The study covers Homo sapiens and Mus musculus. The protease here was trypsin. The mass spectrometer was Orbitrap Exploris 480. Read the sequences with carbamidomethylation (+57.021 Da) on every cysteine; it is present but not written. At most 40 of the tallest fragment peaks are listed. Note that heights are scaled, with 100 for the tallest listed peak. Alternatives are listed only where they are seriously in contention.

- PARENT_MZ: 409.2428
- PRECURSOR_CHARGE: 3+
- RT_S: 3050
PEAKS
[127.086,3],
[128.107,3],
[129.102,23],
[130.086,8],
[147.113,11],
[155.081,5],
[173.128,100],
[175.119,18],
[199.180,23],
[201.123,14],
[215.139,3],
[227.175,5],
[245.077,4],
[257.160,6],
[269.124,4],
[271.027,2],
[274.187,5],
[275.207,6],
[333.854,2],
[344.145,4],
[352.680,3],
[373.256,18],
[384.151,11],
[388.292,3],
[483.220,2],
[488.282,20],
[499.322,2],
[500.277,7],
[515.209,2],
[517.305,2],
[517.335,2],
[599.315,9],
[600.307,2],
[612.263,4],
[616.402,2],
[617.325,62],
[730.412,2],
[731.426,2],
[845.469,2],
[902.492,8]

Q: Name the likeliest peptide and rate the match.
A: LLPGNDVEIKK - secure

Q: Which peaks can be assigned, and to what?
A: a2 = 199.18, y1-H2O = 129.10, y1 = 147.11, y8 = 902.49, y1-NH3 = 130.09, y9(2+) = 500.28, y2 = 275.21, b2 = 227.18, y3 = 388.29, y6 = 731.43, y4 = 517.34, y9(3+) = 333.85, y7 = 845.47, y4-H2O = 499.32, y5 = 616.40